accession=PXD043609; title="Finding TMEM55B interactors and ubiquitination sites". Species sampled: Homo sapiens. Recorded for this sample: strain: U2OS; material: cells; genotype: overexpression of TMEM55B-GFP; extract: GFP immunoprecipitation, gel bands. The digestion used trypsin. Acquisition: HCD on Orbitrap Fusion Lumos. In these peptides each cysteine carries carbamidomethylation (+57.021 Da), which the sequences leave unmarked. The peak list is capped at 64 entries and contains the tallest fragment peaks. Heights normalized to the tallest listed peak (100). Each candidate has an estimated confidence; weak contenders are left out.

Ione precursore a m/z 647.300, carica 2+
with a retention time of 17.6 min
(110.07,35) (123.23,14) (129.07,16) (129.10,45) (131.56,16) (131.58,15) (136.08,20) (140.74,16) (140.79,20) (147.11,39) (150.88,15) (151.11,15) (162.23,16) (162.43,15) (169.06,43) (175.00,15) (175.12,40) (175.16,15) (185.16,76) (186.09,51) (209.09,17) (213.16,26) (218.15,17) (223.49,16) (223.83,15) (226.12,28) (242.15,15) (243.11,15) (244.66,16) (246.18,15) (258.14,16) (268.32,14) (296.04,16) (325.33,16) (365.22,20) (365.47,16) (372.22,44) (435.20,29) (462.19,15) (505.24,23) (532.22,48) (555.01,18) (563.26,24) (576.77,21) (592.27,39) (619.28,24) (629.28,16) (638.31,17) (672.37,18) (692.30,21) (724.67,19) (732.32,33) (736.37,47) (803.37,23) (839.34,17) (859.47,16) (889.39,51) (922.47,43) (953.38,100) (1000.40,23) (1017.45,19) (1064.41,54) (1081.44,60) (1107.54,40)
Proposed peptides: {"VLQNM(+15.99)EQCQK": "high, 99%"}
Chemical formula: C51H88N16O19S2 | Calculated mass: 1292.5853 Da | Share of listed intensity explained: 36% | Backbone bonds with an ion: 7 of 9 | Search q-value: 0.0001 | Observed mass: 1292.585 Da
Peak annotations:
* 129.10 = y1-H2O
* 147.11 = y1
* 185.16 = a2
* 213.16 = b2
* 258.14 = y2-NH3
* 435.20 = y3
* 532.22 = y8-H2O(2+)
* 563.26 = y4
* 692.30 = y5
* 839.34 = y6
* 889.39 = y7-CH4SO
* 953.38 = y7
* 1017.45 = y8-CH4SO
* 1064.41 = y8-NH3
* 1081.44 = y8